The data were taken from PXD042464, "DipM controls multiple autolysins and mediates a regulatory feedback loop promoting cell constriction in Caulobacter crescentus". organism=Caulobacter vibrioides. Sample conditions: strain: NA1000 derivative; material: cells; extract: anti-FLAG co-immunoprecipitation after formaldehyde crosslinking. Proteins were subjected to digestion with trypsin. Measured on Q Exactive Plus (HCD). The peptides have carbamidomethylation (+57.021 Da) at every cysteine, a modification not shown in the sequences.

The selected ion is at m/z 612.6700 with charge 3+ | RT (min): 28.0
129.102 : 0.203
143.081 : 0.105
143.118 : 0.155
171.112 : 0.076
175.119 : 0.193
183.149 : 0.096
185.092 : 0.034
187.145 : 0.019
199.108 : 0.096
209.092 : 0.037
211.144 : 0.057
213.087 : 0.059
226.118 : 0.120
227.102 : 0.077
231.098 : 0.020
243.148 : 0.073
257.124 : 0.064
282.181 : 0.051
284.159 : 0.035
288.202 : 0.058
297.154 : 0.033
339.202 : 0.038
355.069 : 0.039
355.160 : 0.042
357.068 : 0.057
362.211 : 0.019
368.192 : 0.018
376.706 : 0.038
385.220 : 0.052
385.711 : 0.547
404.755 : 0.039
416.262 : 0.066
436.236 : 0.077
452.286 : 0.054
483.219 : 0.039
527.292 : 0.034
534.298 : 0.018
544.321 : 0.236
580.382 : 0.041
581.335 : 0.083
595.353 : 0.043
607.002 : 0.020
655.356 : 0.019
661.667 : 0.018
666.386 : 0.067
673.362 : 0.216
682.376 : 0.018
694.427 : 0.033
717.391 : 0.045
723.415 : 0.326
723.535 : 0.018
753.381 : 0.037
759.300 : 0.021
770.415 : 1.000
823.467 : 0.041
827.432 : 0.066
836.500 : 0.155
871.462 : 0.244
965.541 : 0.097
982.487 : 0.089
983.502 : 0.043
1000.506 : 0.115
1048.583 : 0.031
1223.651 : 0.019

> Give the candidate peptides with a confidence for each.
* AANKPIAGLETPEQQIR [0.99]

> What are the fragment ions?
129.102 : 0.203 unknown
143.081 : 0.105 b2
143.118 : 0.155 int. GL-CO
171.112 : 0.076 int. GL
175.119 : 0.193 y1
183.149 : 0.096 int. PI-CO
185.092 : 0.034 unknown
187.145 : 0.019 unknown
199.108 : 0.096 int. TP
209.092 : 0.037 int. PE-H2O
211.144 : 0.057 int. PI
213.087 : 0.059 int. ET-H2O
226.118 : 0.120 unknown
227.102 : 0.077 int. PE
231.098 : 0.020 int. ET
243.148 : 0.073 unknown
257.124 : 0.064 b3
282.181 : 0.051 int. PIA
284.159 : 0.035 unknown
288.202 : 0.058 y2
297.154 : 0.033 unknown
339.202 : 0.038 int. PIAG
355.069 : 0.039 unknown
355.160 : 0.042 int. PEQ
357.068 : 0.057 unknown
362.211 : 0.019 b8 2+
368.192 : 0.018 b4-NH3
376.706 : 0.038 y6-H2O 2+
385.220 : 0.052 b4
385.711 : 0.547 y6 2+
404.755 : 0.039 unknown
416.262 : 0.066 y3
436.236 : 0.077 y7 2+
452.286 : 0.054 int. PIAGL
483.219 : 0.039 int. PEQQ
527.292 : 0.034 y4-NH3
534.298 : 0.018 unknown
544.321 : 0.236 y4
580.382 : 0.041 unknown
581.335 : 0.083 unknown
595.353 : 0.043 b6
607.002 : 0.020 unknown
655.356 : 0.019 y5-H2O
661.667 : 0.018 unknown
666.386 : 0.067 b7
673.362 : 0.216 y5
682.376 : 0.018 unknown
694.427 : 0.033 unknown
717.391 : 0.045 y13-H2O 2+
723.415 : 0.326 b8
723.535 : 0.018 unknown
753.381 : 0.037 y6-NH3
759.300 : 0.021 unknown
770.415 : 1.000 y6
823.467 : 0.041 unknown
827.432 : 0.066 unknown
836.500 : 0.155 b9
871.462 : 0.244 y7
965.541 : 0.097 b10
982.487 : 0.089 y8-H2O
983.502 : 0.043 unknown
1000.506 : 0.115 y8
1048.583 : 0.031 b11-H2O
1223.651 : 0.019 unknown

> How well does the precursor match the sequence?
Computed m/z 612.6706, giving -1.1 ppm error.

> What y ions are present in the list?
y1, y2, y3, y4, y5, y6, y7 and y8.

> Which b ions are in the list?
b2, b3, b4, b6, b7, b8, b9 and b10.

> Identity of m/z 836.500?
It is b9 at m/z 836.500: the first 9 residues (AANKPIAGL), charge 1+.